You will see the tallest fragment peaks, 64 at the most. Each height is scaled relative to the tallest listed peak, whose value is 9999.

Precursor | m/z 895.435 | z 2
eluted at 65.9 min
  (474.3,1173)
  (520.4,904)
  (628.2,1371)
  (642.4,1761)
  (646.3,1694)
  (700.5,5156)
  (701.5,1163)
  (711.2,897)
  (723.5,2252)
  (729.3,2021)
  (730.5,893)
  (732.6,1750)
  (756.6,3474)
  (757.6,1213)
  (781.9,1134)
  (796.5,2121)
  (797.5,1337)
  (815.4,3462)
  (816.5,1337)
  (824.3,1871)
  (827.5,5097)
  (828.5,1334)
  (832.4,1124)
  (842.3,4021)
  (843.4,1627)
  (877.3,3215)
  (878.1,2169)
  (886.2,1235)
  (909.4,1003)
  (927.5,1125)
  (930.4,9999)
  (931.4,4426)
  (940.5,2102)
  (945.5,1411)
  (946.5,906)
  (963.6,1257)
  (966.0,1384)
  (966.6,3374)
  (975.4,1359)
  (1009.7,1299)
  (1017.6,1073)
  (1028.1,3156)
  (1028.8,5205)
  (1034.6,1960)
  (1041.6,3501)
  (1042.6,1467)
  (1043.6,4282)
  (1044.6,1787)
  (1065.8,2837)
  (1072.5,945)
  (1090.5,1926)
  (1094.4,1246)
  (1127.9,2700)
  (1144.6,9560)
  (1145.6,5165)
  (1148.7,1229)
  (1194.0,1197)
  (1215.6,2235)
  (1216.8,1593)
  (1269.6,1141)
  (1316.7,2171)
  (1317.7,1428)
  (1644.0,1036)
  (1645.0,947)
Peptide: YYFTATIDDPELVSR (firm, 99%)
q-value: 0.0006; Taxon: Butyrivibrio fibrisolvens; Residues whose order the peaks leave open: P10-E11, L12-R15
Fragment ions: y4 474.3, y6 700.5, y7 815.4, y8 930.4, y9 1043.6, y10 1144.6, y11 1215.6, y12 1316.7, y13^2+ 732.6, b5 646.3, b8 975.4, b9 1090.5, b6-H2O 729.3, b7-H2O 842.3, b9-H2O 1072.5, a7 832.4, y6 M+1 701.5, b6-H2O M+1 730.5, y7 M+1 816.5, b7-H2O M+1 843.4, y8 M+1 931.4, y9 M+1 1044.6, y10 M+1 1145.6, y11 M+1 1216.8, y12 M+1 1317.7

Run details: Conditions of this sample: medium: YCFA medium. Peptides were generated by digestion with trypsin. The fragments were produced by CID. The fragment scans are low resolution (about ±0.5 m/z).